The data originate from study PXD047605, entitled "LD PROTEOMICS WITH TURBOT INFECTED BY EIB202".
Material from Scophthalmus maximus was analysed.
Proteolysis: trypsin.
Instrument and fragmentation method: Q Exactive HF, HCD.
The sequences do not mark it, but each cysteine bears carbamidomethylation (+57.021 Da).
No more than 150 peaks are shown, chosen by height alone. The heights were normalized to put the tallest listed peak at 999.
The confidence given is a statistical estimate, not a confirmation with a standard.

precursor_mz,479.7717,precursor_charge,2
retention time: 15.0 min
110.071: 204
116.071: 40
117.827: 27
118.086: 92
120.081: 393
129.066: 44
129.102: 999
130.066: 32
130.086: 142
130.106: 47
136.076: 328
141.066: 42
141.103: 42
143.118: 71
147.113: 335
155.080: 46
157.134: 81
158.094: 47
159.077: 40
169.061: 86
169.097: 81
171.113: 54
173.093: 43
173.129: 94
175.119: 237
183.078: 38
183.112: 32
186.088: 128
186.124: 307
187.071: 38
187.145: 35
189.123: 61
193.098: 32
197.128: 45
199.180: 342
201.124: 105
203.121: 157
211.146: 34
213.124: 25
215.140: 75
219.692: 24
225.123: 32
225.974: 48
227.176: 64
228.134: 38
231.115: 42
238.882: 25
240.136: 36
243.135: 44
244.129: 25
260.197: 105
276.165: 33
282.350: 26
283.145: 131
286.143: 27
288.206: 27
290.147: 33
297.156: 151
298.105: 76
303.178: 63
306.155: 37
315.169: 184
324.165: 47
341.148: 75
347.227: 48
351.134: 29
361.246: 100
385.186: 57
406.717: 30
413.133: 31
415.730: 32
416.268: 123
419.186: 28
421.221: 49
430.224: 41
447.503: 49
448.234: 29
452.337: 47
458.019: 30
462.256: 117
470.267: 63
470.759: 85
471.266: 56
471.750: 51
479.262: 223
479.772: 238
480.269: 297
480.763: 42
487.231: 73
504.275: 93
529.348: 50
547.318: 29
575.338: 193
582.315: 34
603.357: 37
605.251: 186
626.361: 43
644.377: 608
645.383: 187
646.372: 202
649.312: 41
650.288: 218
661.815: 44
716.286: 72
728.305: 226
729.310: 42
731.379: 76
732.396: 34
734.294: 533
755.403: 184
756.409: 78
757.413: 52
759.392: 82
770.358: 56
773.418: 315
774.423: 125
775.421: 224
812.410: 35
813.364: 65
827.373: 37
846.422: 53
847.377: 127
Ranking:
1) GKEPWTLK	0.98
Modified residues: none; Elemental formula: C45H71N11O12; Calculated monoisotopic mass: 957.5284 Da; Precursor mass error: +0.5 ppm; Matched intensity: 34%; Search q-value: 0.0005; Stretches of unproven order: G1-K2, P4-W5
Identified fragments: 147.113 -> y1+ +K | 260.197 -> y2+ +L | 361.246 -> y3+ +T | 644.377 -> y5+ +PW | 773.418 -> y6+ +E | 186.124 -> b2+ +GK | 315.169 -> b3+ +E | 406.717 -> b7++ | 129.102 -> y1-H2O+ | 130.086 -> y1-NH3+ | 626.361 -> y5-H2O+ | 755.403 -> y6-H2O+ | 169.097 -> b2-NH3+ | 297.156 -> b3-H2O+ | 479.772 -> prec++ | 385.186 -> PWT internal | 130.106 -> y1-H2O+ 13C | 645.383 -> y5+ 13C | 756.409 -> y6-H2O+ 13C | 757.413 -> y6-H2O+ 13C2 | 774.423 -> y6+ 13C
Probably co-isolated: ANEALDSLK [z=2] - 186.088 -> b2+ | 347.227 -> y3+ | 462.256 -> y4+ | 575.338 -> y5+ | 646.372 -> y6+ | 775.421 -> y7+